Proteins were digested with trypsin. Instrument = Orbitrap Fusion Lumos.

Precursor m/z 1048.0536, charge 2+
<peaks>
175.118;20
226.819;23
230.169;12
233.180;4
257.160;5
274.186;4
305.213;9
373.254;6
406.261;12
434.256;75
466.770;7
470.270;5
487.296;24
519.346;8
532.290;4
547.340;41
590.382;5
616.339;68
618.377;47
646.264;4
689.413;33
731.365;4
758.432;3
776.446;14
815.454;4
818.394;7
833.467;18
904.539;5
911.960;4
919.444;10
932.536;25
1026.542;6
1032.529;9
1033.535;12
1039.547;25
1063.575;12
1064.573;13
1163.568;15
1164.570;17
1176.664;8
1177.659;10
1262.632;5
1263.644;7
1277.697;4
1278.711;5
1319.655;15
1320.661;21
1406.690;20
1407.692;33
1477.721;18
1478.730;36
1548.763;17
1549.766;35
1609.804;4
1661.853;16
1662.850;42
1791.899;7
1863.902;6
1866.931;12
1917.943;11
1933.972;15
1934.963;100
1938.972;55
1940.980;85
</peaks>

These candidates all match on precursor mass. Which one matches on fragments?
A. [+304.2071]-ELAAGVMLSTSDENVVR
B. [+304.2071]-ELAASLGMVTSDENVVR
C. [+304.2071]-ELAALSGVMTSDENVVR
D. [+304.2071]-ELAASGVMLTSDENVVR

Selected: D, [+304.2071]-ELAASGVMLTSDENVVR.

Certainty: 99%
Peak assignments:
| m/z | ion |
|---|---|
| 175.12 | y1 |
| 274.19 | y2 |
| 373.25 | y3 |
| 487.30 | y4 |
| 616.34 | y5 |
| 731.37 | y6 |
| 818.39 | y7 |
| 919.44 | y8 |
| 1032.53 | y9 |
| 1163.57 | y10 |
| 1262.63 | y11 |
| 1319.66 | y12 |
| 1406.69 | y13 |
| 1477.72 | y14 |
| 1548.76 | y15 |
| 1661.85 | y16 |
| 434.26 | b1 |
| 547.34 | b2 |
| 618.38 | b3 |
| 689.41 | b4 |
| 776.45 | b5 |
| 833.47 | b6 |
| 932.54 | b7 |
| 1063.58 | b8 |
| 1176.66 | b9 |
| 1277.70 | b10 |
| 257.16 | y2-NH3 |
| 470.27 | y4-NH3 |
| 758.43 | b5-H2O |
| 815.45 | b6-H2O |
| 406.26 | a1 |
| 519.35 | a2 |
| 590.38 | a3 |
| 904.54 | a7 |
| 1039.55 | precursor-NH3^2 |
| 305.21 | intact tag |
| 1064.57 | b8 13C |
| 1164.57 | y10 13C |
| 1177.66 | b9 13C |
| 1263.64 | y11 13C |
| 1278.71 | b10 13C |
| 1320.66 | y12 13C |
| 1407.69 | y13 13C |